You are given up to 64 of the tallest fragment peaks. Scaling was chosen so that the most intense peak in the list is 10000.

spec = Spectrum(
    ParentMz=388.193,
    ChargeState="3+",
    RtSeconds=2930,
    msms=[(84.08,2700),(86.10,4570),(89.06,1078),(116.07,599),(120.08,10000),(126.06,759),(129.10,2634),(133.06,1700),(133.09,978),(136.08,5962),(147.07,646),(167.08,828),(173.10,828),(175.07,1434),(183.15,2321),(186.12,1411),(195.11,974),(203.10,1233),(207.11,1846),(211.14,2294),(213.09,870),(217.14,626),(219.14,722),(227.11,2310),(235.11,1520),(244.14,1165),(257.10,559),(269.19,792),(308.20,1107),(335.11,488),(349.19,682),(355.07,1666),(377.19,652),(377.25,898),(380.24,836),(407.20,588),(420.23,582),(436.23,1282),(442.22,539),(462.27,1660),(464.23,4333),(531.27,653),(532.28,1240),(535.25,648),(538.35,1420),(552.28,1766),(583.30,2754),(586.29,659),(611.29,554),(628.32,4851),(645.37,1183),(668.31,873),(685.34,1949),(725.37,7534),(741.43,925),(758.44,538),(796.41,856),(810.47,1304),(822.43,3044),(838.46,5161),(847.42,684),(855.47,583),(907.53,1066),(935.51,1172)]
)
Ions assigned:
ion	m/z
y1 +N	133.06
y5	552.28
b2 +SR	244.14
b3 +Y	407.20
b4 +G	464.23
b5 +F	611.29
b6 +G	668.31
b7 +K	796.41
b8^2 +S	442.22
y5-NH3	535.25
b2-NH3	227.11
a4	436.23
a5	583.30
internal RYG	377.19
K-NH3 immonium	84.08
F immonium	120.08
Y immonium	136.08
First choice: SRYGFGKSFN [very high]
PTMs: none | Chemical formula: C53H75N15O15 | Monoisotopic mass: 1161.5567 Da | Cleavages seen: 8 of 9 | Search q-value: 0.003 | Precursor neutral mass: 1161.557 Da | Stretches of unproven order: S1-R2

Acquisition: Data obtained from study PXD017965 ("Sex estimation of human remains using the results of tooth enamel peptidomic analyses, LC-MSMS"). The sample was sourced from Homo sapiens. Was there a digestion step? No, the peptides were measured without protease treatment. The data come from Q Exactive.